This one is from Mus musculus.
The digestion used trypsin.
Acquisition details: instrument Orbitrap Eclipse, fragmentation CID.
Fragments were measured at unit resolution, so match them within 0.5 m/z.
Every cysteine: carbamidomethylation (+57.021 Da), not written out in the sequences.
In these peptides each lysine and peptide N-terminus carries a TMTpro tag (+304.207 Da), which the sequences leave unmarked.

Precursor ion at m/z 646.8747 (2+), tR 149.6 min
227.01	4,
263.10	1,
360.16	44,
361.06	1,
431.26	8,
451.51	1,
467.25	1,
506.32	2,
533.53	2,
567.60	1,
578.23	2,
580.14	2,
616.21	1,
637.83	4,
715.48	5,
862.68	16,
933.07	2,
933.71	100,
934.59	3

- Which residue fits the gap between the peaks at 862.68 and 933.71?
  The spacing comes out at 71.03. That corresponds to alanine (A), residue mass 71.04.

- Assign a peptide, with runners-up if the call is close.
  {"ILALFAPED": "99%"}

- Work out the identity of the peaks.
  263.10 (y2); 360.16 (y3); 431.26 (y4); 578.23 (y5); 715.48 (b4); 862.68 (b5); 933.71 (b6); 637.83 (parent-H2O++); 361.06 (y3 13C); 934.59 (b6 13C)